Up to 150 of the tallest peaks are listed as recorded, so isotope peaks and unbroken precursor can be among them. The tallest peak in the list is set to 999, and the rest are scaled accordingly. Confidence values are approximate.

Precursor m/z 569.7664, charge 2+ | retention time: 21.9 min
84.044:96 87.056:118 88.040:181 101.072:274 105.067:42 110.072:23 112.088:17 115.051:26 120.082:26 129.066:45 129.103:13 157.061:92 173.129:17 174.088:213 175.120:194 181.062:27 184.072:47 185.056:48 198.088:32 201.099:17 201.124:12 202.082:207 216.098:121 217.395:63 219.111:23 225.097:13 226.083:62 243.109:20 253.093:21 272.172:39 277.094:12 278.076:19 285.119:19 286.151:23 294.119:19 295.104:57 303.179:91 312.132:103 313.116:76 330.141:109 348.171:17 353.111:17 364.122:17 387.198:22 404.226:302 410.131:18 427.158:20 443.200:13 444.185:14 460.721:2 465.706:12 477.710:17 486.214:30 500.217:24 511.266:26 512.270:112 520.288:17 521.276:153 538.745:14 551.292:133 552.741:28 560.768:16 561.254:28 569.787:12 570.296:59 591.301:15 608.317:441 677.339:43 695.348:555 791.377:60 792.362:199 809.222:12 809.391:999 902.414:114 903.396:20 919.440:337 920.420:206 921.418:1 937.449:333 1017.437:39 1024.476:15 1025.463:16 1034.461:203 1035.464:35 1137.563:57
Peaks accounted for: 175.120: y1 | 303.179: y2 | 404.226: y3 | 551.292: y4 | 608.317: y5 | 695.348: y6 | 809.391: y7 | 937.449: y8 | 1024.476: y9 | 202.082: b2 | 330.141: b3 | 444.185: b4 | 286.151: y2-NH3 | 387.198: y3-NH3 | 677.339: y6-H2O | 791.377: y7-H2O | 792.362: y7-NH3 | 919.440: y8-H2O | 920.420: y8-NH3 | 184.072: b2-H2O | 185.056: b2-NH3 | 312.132: b3-H2O | 313.116: b3-NH3 | 427.158: b4-NH3 | 87.056: a1 | 174.088: a2 | 561.254: parent-NH3^2 | 198.088: internal SQ-H2O | 216.098: internal SQ | 243.109: internal QN | 84.044: imm(Q-NH3) | 101.072: imm(Q) | 112.088: imm(R-NH3) | 120.082: imm(F) | 921.418: y8-NH3 isotope
Proposed peptides:
1) NSQNSGFTQR, very strong, 99%
PTMs: none; Chemical formula: C45H71N17O18; Calculated monoisotopic mass: 1137.5163 Da; Precursor mass error: +1.7 ppm; Share of listed intensity explained: 74%; Backbone bonds with an ion: 9 of 9; From protein: Solute carrier family 35 member F5 (SLC35F5, Q8WV83); Protein positions: 57-66; Protein's organism: Homo sapiens; Neutral mass: 1137.518 Da; Residues the ladder does not order: none

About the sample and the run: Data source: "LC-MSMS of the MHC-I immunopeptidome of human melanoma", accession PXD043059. Taxon: Homo sapiens. Sample conditions: extract: MHC class I immunoprecipitated peptides. Digestion protocol: none (no protease). MS used: orbitrap.